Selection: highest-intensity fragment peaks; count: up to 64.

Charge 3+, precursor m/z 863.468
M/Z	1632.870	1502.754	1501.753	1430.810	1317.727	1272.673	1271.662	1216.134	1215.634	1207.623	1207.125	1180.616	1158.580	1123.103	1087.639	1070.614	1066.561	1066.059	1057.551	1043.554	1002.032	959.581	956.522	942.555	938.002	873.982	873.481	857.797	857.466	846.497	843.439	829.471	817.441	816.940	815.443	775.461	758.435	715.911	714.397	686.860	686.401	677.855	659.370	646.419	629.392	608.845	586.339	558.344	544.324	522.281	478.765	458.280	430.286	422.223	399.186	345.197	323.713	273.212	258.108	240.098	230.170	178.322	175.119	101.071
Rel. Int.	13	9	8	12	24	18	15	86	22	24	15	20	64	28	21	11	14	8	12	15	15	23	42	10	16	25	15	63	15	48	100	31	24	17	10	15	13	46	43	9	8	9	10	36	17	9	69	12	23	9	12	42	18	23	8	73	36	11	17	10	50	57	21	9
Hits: {"[+229.1629]-N[+0.9840]LQQEISDLTEQIAEGGK[+229.1629]R": "99%"}
Theoretical neutral mass: 2587.3859 Da
Bonds covered: 16 of 18
Marked peaks: 101.071 [Q immonium]; 175.119 [y1]; 230.170 [cleaved tag]; 240.098 [internal QE-18]; 258.108 [internal QE]; 323.713 [y4(2+)]; 345.197 [b1]; 430.286 [a2]; 458.280 [b2]; 544.324 [y8(2+)]; 558.344 [a3]; 586.339 [b3]; 608.845 [y9(2+)]; 629.392 [y4-17]; 646.419 [y4]; 659.370 [y10(2+)]; 686.401 [a4]; 714.397 [b4]; 715.911 [y11(2+)]; 758.435 [y5-17]; 775.461 [y5]; 815.443 [a5]; 816.940 [y13(2+)]; 817.441 [y13(2+) M+1]; 829.471 [y6-17]; 843.439 [b5]; 846.497 [y6]; 857.466 [precursor-18(3+)]; 857.797 [precursor-17(3+)]; 873.481 [y14(2+)]; 873.982 [y14(2+) M+1]; 938.002 [y15(2+)]; 942.555 [y7-17]; 956.522 [b6]; 959.581 [y7]; 1002.032 [y16(2+)]; 1043.554 [b7]; 1057.551 [y17-17(2+)]; 1066.059 [y17(2+)]; 1066.561 [y17(2+) M+1]; 1070.614 [y8-17]; 1087.639 [y8]; 1158.580 [b8]; 1271.662 [b9]; 1272.673 [b9 M+1]; 1317.727 [y10]; 1430.810 [y11]; 1501.753 [b11]; 1502.754 [b11 M+1]; 1632.870 [y13]

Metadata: Species: Mus musculus. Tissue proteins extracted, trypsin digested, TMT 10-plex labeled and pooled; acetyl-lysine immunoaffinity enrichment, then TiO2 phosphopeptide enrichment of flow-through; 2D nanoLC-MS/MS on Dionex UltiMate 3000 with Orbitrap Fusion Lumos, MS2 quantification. Cleavage enzyme: trypsin. Instrument: Orbitrap Fusion Lumos.